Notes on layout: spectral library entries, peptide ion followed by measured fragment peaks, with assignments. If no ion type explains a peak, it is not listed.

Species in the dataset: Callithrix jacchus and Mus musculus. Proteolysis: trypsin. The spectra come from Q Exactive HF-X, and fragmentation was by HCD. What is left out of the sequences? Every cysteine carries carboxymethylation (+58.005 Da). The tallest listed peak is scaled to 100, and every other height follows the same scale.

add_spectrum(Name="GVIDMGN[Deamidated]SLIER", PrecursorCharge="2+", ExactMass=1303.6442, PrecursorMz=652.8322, mz=[1035.475, 920.449, 789.409, 617.364, 175.119, 157.097, 129.102, 102.055], relInt=[54, 41, 56, 29, 58, 33, 100, 33], ion=["y9", "y8", "y7", "y5", "y1", "b2", "a2", "Imm-E"])
Posterior probability: 0.98

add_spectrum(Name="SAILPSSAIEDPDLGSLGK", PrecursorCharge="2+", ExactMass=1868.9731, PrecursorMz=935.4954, mz=[1485.741, 1214.624, 1143.585, 1030.505, 901.460, 786.435, 743.875, 743.370, 574.357, 461.270, 456.242, 385.246, 343.161, 326.172, 272.160, 213.087, 185.091, 159.077, 147.113, 129.102], relInt=[48, 8, 11, 22, 16, 58, 10, 10, 14, 9, 9, 10, 15, 12, 100, 17, 12, 14, 7, 10], ion=["y15", "y12", "y11", "y10", "y9", "y8", "y15 2+ 13C", "y15 2+", "y6", "y5", "internal-PSSAI", "b4", "internal-PSSA", "internal-PDL", "b3", "internal-DP", "internal-PS", "b2", "y1", "y1-H2O"])
Posterior probability: 0.99